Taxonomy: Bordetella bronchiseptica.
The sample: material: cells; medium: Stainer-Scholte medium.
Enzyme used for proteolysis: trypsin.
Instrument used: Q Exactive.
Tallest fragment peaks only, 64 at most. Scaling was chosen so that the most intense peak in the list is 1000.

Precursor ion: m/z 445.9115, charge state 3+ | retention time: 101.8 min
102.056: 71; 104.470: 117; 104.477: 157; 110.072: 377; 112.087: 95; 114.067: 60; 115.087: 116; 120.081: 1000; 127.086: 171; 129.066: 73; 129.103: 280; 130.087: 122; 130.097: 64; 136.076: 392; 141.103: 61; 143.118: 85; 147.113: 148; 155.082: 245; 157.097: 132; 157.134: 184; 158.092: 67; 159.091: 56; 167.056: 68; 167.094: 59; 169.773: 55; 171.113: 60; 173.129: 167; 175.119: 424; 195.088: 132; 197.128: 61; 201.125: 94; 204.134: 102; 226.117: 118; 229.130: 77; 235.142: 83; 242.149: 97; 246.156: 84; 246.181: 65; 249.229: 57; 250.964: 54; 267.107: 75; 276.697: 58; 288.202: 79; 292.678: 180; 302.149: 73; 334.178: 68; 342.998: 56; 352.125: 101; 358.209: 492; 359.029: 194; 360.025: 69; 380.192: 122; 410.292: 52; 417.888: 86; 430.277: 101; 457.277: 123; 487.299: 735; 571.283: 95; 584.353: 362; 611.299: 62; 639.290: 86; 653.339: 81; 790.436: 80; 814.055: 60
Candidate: IEHGPFAPGALAR
Reliability: confident, 99%
Lower-ranked matches: none
Chemical formula: C61H94N18O16
Precursor mass error: +2.4 ppm
Share of listed intensity explained: 42%
Cleavages seen: 6 of 12
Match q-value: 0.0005
Taxon: Bordetella bronchiseptica
Neutral mass: 1334.713 Da
Annotated peaks:
Imm-E: 102.056
Imm-H: 110.072
Imm-R-NH3: 112.087
Imm-F: 120.081
y1-NH3: 158.092
y1: 175.119
internal APG: 226.117
y2-NH3: 229.130
internal GAL: 242.149
y2: 246.156
y6++: 292.678
internal GPF: 302.149
b3: 380.192
y4: 430.277
y5: 487.299
y6: 584.353